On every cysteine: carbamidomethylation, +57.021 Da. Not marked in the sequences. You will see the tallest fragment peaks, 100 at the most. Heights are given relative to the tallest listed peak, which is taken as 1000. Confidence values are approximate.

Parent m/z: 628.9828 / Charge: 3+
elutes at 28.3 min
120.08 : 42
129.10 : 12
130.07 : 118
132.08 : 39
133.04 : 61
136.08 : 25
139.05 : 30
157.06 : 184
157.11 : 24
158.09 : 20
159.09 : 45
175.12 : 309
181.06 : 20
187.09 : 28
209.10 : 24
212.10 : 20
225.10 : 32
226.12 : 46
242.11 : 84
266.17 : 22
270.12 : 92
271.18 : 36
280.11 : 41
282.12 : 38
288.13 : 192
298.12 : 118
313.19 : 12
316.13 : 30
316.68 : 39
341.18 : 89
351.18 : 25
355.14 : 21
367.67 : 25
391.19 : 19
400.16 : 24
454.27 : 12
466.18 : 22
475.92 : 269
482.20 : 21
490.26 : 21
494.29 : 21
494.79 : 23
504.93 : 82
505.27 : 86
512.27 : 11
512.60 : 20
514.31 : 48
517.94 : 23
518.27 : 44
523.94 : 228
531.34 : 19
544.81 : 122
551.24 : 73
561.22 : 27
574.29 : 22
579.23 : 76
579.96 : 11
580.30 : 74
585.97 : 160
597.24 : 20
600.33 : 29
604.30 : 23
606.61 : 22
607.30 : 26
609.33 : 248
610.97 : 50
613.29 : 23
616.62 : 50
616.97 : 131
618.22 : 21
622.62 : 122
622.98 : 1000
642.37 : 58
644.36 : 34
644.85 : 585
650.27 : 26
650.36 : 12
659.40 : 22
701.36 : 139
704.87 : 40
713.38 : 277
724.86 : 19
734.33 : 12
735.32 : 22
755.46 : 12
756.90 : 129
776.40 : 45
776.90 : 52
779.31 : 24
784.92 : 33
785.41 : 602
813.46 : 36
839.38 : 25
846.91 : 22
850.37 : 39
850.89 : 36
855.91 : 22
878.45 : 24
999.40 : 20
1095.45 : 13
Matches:
1. EWGSHAQ(deam)TSQIQSIRR [firm]
PTMs: deamidation on Q7
Matched intensity: 65%
Backbone bonds with an ion: 11 of 15
Protein's organism: Bos taurus
Ions assigned: 175.12 is y1; 531.34 is y4; 266.17 is y4^2; 659.40 is y5; 494.29 is y8^2; 544.81 is y9^2; 609.33 is y10^2; 644.85 is y11^2; 713.38 is y12^2; 756.90 is y13^2; 504.93 is y13^3; 785.41 is y14^2; 523.94 is y14^3; 878.45 is y15^2; 585.97 is y15^3; 316.13 is b2; 597.24 is b5; 855.91 is b15^2; 157.11 is y1-18; 158.09 is y1-17; 514.31 is y4-17; 642.37 is y5-17; 755.46 is y6-17; 600.33 is y10-18^2; 704.87 is y12-17^2; 776.40 is y14-18^2; 776.90 is y14-17^2; 298.12 is b2-18; 355.14 is b3-18; 579.23 is b5-18; 650.27 is b6-18; 779.31 is b7-18; 1095.45 is b10-18; 846.91 is b15-18^2; 288.13 is a2; 622.98 is parent-18^3; 209.10 is int. HA; 225.10 is int. SH; 282.12 is int. GSH; 159.09 is imm W; 494.79 is y8^2 M+1; 505.27 is y13^3 M+1

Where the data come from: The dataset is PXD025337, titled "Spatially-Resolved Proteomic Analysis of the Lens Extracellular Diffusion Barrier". Sampled organism(s): Bos taurus. Laser capture microdissection of three cortical regions; soluble and insoluble fractions prepared; reduction, alkylation, Lys-C/trypsin digestion; LC-MS/MS on Q Exactive Plus. Peptides were produced with trypsin as the protease. Fragmentation: HCD; instrument: Q Exactive Plus.